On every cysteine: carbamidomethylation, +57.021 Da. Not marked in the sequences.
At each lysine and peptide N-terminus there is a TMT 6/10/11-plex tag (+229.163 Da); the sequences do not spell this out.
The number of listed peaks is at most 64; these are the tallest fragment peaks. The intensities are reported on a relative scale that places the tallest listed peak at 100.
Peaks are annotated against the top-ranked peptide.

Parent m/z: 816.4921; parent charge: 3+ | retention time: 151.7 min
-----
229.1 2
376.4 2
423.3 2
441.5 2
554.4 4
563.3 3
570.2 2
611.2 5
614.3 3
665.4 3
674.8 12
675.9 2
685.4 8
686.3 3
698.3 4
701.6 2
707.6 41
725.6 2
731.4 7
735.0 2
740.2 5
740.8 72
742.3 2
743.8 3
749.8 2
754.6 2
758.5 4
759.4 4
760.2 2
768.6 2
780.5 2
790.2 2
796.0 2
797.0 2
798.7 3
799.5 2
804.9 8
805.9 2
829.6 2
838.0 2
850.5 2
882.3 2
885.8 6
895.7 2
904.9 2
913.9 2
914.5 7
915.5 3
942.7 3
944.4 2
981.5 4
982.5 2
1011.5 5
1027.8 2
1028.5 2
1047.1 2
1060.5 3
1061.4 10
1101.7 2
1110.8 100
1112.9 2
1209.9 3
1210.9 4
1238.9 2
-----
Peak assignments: b20 3+ (740.8) | b19 3+ (707.6) | b18 3+ (674.8) | b5 (685.4) | y8-H2O (731.4) | b15 2+ (885.8) | y10-H2O (981.5) | b4 (614.3) | b5 13C (686.3) | b17 2+ (942.7) | y2 (229.1) | y10-H2O 13C (982.5)
Call: VTLAAPLETLPLHLAGGHVVPL (90%)
Modifications: only the fixed ones
Elemental formula: C112[13C]4H192N27[15N]O29
Precursor mass error: +1.2 ppm
Explained intensity: 40%
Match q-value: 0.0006
Protein: Maltase (PAPYR_2976, A0ABQ8UVG1)
Position in protein: 705-726
Precursor neutral mass: 2446.454 Da
Cleavage: one end was not made by the enzyme
Residues whose order the peaks leave open: V1-A4, P6-A15, P21-L22

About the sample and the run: This sample is of Paratrimastix pyriformis origin. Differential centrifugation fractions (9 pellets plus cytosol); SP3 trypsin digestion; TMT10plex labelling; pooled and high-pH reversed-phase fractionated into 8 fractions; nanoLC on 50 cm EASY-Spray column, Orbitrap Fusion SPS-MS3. Conditions of this sample: material: cells; tmt channels: differential centrifugation subcellular fractions (LOPIT). For digestion, trypsin was used. The peptide ions were fragmented by CID; the mass spectrometer was Orbitrap Fusion. MS2 resolution: low (0.5 m/z tolerance).